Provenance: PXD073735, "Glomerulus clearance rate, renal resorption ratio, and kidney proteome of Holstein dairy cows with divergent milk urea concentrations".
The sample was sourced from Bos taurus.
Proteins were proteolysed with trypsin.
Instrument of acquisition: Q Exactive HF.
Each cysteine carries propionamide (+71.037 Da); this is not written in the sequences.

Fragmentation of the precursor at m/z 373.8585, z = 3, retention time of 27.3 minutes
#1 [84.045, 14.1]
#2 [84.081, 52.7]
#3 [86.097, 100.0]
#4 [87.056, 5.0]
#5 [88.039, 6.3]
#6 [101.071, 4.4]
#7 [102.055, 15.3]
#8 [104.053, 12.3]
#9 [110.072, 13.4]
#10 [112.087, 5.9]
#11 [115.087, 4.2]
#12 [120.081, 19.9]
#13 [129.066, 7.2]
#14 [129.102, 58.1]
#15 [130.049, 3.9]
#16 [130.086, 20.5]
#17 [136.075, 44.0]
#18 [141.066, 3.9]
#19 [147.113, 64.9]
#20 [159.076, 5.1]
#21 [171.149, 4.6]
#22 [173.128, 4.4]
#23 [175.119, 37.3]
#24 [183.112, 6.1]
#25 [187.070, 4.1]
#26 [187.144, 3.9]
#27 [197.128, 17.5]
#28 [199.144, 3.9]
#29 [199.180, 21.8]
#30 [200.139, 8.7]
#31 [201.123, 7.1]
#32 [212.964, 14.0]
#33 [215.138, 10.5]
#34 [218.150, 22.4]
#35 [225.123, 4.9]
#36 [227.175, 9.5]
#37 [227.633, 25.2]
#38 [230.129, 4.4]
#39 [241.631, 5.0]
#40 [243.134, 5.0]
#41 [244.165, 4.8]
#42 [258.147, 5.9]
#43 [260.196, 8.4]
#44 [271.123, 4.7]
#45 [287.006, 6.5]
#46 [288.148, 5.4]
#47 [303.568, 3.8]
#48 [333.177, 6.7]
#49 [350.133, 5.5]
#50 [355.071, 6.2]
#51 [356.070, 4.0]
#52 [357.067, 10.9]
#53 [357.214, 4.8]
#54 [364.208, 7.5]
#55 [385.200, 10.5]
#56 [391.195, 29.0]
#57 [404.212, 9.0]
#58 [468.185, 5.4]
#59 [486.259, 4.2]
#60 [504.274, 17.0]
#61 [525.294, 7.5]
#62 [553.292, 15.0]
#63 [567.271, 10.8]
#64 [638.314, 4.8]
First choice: MRPPAYADAK
Estimated probability: 99%
Other possibilities: nothing close
Modified residues: none
Elemental formula: C49H78N14O14S
Calculated monoisotopic mass: 1118.5543 Da
Precursor mass error: -0.5 ppm
Share of listed intensity explained: 44%
Protein: Annexin A6 (ANXA6, P79134)
Precursor neutral mass: 1118.554 Da
Fragment matches: 84.081 Imm-K-NH3, 88.039 Imm-D, 104.053 Imm-M, 112.087 Imm-R-NH3, 129.102 y1-H2O, 130.086 y1-NH3, 136.075 Imm-Y, 147.113 y1, 200.139 y2-H2O, 201.123 y2-NH3, 218.150 y2, 241.631 b4(2+), 271.123 b2-NH3, 288.148 b2, 333.177 y3, 350.133 internal-YAD, 385.200 b3, 404.212 y4, 525.294 a5, 553.292 b5, 567.271 y5, 638.314 y6